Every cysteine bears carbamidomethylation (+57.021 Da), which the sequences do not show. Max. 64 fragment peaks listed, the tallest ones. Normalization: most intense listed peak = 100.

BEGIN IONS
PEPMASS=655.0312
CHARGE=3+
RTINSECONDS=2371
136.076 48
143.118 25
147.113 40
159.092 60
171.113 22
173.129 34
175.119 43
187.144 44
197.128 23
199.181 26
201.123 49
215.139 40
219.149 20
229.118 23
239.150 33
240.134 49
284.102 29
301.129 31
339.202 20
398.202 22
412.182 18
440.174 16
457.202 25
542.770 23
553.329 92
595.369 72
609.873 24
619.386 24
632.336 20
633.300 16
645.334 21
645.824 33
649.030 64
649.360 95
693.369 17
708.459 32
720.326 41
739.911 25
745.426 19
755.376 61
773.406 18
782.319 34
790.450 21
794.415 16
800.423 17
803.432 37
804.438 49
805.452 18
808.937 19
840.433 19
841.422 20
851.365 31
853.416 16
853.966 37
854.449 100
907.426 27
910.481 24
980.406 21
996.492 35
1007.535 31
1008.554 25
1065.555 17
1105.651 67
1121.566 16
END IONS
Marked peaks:
175.119	y1 +R
595.369	y5
708.459	y6 +I
1105.651	y10
553.329	y10++
609.873	y11++ +L
739.911	y13++ +ME
804.438	y14++ +E
853.966	y15++ +V
239.150	b2-H2O
240.134	b2-NH3
339.202	b3-NH3
840.433	b7-H2O
841.422	b7-NH3
649.030	p-H2O+++
649.360	p-NH3+++
398.202	internal-PGDK
Top candidate: QKVEMELPGDKIGLHLR, probability 99%
Modified residues: none
Formula: C86H147N25O25S
Theoretical neutral mass: 1962.0721 Da
Intensity explained: 36%
Backbone bonds with an ion: 8 of 16
Neutral mass: 1962.072 Da
Probably mixed in: AANAGGVATSALEMSQNSER/3 at m/z 655.31, with y5 633.300, y6 720.326, y7 851.365, y8 980.406

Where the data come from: Proteolytic enzyme: trypsin.